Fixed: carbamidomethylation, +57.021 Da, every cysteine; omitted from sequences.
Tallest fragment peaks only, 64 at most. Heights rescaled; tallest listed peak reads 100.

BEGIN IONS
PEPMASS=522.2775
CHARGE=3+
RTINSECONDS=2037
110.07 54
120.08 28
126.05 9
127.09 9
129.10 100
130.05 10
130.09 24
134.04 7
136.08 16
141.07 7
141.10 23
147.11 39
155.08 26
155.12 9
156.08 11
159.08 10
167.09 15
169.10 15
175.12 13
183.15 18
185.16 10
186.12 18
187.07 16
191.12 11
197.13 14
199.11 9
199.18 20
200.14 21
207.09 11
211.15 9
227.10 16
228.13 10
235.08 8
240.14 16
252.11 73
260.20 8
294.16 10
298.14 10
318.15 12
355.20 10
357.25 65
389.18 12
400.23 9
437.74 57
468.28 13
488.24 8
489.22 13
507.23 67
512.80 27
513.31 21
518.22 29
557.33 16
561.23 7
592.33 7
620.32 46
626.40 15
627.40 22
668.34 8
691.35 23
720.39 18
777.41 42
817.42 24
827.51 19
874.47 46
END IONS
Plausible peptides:
1) HNPSALAPGYAEPLK, 99%
Modified residues: none | Chemical formula: C71H109N19O21 | Calculated mass: 1563.8045 Da | Precursor error: +3.9 ppm | Neutral mass: 1563.811 Da | Residues whose order the peaks leave open: H1-N2, P3-A5, A11-E12
Marked peaks: 110.07 is Imm-H, 127.09 is internal-PG-CO, 129.10 is y1-H2O, 130.09 is y1-NH3, 136.08 is Imm-Y, 141.07 is internal-SA-H2O, 141.10 is internal-AP-CO, 147.11 is y1, 155.08 is internal-PG, 159.08 is internal-SA, 169.10 is internal-AP, 183.15 is internal-PL-CO, 199.11 is internal-EP-CO, 211.15 is internal-PL, 227.10 is internal-EP, 235.08 is b2-NH3, 252.11 is b2, 260.20 is y2, 298.14 is internal-AEP, 318.15 is internal-PGY, 357.25 is y3, 389.18 is internal-APGY, 437.74 is y8 2+, 468.28 is y4-H2O, 489.22 is b5-H2O, 507.23 is b5, 518.22 is internal-PGYAE, 557.33 is y5, 620.32 is b6, 691.35 is b7, 720.39 is y6, 777.41 is y7, 874.47 is y8

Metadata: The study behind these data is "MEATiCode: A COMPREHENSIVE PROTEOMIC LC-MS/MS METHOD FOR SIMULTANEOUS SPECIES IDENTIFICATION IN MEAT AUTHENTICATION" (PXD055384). Recorded for this sample: extract: ammonium bicarbonate protein extract, tryptic digest. The protease used was trypsin. Spectra from Q Exactive, fragmentation method HCD.